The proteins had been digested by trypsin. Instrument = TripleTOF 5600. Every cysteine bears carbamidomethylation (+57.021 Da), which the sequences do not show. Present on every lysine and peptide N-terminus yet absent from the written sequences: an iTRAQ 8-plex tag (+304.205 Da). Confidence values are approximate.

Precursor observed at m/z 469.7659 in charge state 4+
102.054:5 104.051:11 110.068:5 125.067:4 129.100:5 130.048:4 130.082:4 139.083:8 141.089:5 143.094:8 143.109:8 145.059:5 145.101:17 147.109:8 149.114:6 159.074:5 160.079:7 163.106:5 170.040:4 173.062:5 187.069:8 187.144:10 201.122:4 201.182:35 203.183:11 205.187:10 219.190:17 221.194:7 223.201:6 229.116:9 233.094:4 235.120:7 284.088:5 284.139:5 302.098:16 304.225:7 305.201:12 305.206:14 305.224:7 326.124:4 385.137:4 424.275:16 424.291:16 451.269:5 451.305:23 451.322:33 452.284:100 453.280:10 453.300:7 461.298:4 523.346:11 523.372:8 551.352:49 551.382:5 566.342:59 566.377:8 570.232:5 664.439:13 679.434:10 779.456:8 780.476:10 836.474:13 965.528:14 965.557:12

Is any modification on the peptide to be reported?
No, nothing to report.

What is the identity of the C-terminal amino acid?
The residue is lysine (K).

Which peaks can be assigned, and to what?
m/z 102.054: Imm-E
m/z 104.051: Imm-M
m/z 233.094: internal-MT
m/z 284.088: internal-DGE-18
m/z 302.098: internal-DGE
m/z 424.291: a1
m/z 451.322: y1
m/z 452.284: b1
m/z 523.346: a2
m/z 551.352: b2
m/z 566.342: y2
m/z 664.439: b3
m/z 679.434: y3
m/z 779.456: b4
m/z 780.476: y4
m/z 836.474: b5
m/z 965.528: b6

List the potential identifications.
FVLDGEMTIDK - 99%

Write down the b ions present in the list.
b1, b2, b3, b4, b5 and b6.

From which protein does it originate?
Protein disulfide-isomerase (Ahy_B08g094091, A0A444Y833), residues 397 to 407 (not unique: other genes encoding it, 1).